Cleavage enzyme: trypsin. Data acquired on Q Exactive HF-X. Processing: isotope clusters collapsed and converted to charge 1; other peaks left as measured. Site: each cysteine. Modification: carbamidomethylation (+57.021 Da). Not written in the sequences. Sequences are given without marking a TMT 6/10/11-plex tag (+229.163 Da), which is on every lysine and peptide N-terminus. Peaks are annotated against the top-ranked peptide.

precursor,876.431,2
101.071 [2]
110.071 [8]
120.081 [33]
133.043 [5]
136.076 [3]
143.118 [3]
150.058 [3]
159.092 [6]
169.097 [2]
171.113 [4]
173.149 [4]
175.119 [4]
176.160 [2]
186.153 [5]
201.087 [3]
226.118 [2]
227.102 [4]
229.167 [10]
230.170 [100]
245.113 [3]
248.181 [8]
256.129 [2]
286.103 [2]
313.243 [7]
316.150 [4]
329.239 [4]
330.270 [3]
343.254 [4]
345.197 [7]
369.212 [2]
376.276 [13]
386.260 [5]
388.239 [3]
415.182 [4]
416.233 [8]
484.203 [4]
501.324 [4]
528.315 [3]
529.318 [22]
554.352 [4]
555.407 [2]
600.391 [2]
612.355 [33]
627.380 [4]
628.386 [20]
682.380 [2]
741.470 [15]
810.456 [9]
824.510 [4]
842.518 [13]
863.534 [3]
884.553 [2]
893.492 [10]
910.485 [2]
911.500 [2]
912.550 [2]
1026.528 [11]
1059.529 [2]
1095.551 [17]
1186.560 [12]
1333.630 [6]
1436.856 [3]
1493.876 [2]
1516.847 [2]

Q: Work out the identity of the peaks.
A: 150.06: y1 +M | 329.24: b1 +V | 386.26: b2 +G | 612.36: b4 +PE | 810.46: b6 +PT | 911.50: b7 +T | 1026.53: b8 +D | 1186.56: b9 +C | 1333.63: b10 +F | 893.49: b7-H2O | 415.18: int. PTTD | 120.08: imm(F) | 133.04: imm(C(cam)) | 230.17: intact tag

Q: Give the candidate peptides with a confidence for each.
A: VGPEPTTDCFVAVM (almost certain)